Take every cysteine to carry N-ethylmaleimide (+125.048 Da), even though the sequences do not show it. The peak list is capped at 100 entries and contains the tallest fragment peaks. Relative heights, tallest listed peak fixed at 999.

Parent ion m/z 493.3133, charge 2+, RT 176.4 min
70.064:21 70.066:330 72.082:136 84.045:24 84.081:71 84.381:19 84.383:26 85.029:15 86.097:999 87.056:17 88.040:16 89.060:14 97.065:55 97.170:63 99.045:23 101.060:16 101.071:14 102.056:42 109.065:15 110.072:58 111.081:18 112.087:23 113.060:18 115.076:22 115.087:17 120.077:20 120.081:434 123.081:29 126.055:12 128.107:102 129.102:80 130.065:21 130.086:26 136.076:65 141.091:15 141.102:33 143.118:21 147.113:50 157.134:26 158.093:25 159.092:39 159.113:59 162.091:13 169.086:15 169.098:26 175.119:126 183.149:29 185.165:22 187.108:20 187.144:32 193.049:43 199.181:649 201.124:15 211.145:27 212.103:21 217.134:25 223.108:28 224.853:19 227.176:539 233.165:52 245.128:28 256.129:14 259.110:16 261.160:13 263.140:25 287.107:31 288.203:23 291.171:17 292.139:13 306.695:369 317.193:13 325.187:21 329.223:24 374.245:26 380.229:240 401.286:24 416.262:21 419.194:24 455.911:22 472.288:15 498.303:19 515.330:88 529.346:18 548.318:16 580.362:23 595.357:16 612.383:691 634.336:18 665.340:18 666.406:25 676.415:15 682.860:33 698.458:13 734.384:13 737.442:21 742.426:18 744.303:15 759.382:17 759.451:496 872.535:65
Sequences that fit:
#1 LLFPNIIR: almost certain
Formula: C48H80N12O10; Matched intensity: 72%; Bonds covered: 7 of 7; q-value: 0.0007; From protein: Piezo-type mechanosensitive ion channel component (Piezo, M9MSG8); Protein positions: 951-958; Neutral mass: 984.612 Da; Order not shown by the fragments: none
Peak labels: 86.097 is L/I immonium, 612.383 is y5, 199.181 is a2, 227.176 is b2, 759.451 is y6, 120.081 is F immonium, 306.695 is y5(2+), 70.066 is P immonium, 380.229 is y6(2+), 175.119 is y1, 515.330 is y4, 872.535 is y7, 233.165 is internal LF-CO, 245.128 is internal FP, 374.245 is b3, 158.093 is y1-NH3, 217.134 is internal FP-CO, 401.286 is y3, 112.087 is R-NH3 immonium, 288.203 is y2, 325.187 is internal PNI, 212.103 is internal PN, 498.303 is y4-NH3, 742.426 is y6-NH3, 87.056 is N immonium, 595.357 is y5-NH3, 261.160 is internal LF

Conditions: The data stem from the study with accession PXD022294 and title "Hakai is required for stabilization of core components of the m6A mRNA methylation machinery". Sampled organism(s): Drosophila melanogaster. The sample: strain: S2R+; material: cells; genotype: control knockdown (lacZ dsRNA). enzyme=trypsin. Fragmentation by HCD; spectra measured on Q Exactive Plus.